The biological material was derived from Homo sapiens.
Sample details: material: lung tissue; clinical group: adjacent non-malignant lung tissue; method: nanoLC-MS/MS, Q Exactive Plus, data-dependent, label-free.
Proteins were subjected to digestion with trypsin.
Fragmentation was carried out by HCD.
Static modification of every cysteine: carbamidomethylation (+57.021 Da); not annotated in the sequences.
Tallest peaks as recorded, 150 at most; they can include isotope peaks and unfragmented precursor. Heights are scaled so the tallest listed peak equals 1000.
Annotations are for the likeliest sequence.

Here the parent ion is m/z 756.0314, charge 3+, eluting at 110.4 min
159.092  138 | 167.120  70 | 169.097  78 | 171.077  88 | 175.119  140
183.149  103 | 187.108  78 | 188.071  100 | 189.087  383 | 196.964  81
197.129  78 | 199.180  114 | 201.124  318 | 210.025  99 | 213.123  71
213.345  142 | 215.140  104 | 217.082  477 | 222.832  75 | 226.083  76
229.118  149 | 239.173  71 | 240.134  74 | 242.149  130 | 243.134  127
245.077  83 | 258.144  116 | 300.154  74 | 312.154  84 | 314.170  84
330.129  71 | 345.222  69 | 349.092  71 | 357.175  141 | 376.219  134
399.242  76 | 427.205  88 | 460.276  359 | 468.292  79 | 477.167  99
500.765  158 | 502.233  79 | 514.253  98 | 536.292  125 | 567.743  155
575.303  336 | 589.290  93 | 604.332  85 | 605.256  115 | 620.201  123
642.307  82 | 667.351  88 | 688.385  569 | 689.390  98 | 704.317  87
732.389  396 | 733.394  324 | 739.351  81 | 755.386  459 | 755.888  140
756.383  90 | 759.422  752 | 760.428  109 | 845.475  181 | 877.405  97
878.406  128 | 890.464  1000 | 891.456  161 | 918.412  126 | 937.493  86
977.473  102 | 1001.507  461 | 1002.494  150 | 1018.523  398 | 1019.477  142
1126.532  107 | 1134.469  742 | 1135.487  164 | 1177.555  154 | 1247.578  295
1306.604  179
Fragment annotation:
* 460.276 = y4
* 575.303 = y5
* 688.385 = y6
* 759.422 = y7
* 890.464 = y8
* 1018.523 = y9
* 217.082 = b2
* 477.167 = b4
* 605.256 = b5
* 1134.469 = b9
* 567.743 = b9++
* 258.144 = y2-H2O
* 1001.507 = y9-NH3
* 500.765 = y9-H2O++
* 189.087 = a2
* 201.124 = int. VE-CO
* 229.118 = int. VE
* 242.149 = int. IQ
* 245.077 = int. ED
* 300.154 = int. AID
* 314.170 = int. LAE
* 357.175 = int. DIQ
* 159.092 = immonium W
* 689.390 = y6 iso1
* 760.428 = y7 iso1
ID: SEMEKWVEDIQMAIDLAEK isolated at M+1, fairly confident, 90%
Molecular formula: C98H157N23O34S2; Intensity explained: 52%; Bond coverage: 10 of 18; Source protein: FERM, ARHGEF and pleckstrin domain-containing protein 1 (FARP1, Q9Y4F1); Location: 842-860; Species: Homo sapiens; Observed mass: 2265.072 Da (M+1 peak); Residues whose order the peaks leave open: S1-E2, M3-E4, W6-D9, L16-K19